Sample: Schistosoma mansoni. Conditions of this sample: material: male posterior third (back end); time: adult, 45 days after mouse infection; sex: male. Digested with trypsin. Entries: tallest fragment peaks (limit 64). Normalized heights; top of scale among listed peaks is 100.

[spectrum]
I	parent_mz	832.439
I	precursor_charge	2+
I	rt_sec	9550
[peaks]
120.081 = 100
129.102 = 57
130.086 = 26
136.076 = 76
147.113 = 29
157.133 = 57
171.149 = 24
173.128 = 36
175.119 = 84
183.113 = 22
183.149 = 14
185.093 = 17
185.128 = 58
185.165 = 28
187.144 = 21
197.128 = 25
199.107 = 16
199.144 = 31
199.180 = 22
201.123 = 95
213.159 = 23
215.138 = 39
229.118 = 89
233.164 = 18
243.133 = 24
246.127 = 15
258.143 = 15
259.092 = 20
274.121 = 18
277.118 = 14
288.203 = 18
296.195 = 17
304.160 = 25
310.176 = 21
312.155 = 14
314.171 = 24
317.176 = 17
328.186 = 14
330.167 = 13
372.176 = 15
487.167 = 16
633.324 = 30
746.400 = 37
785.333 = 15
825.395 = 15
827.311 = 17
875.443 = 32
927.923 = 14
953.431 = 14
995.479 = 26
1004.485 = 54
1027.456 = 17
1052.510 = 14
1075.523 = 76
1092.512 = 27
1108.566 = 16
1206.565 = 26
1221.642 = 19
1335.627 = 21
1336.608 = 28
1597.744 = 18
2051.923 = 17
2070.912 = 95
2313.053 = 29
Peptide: ALEELLNSEELFTR, 90%
PTMs: none; Monoisotopic mass: 1662.8465 Da; Intensity explained: 20%; Bond coverage: 6 of 13; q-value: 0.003; Protein match: Ras-associating domain-containing protein (A0A3Q0KQU8)
Assigned peaks: 120.081 is F immonium, 157.133 is a2, 175.119 is y1, 185.128 is b2, 314.171 is b3, 995.479 is y8, 1108.566 is y9, 1221.642 is y10
Likely interfering peptide: EVVEMAEELTVEER (2+), giving 229.118 is b2, 304.160 is y2, 328.186 is b3, 633.324 is y5, 746.400 is y6, 875.443 is y7, 1004.485 is y8, 1075.523 is y9, 1206.565 is y10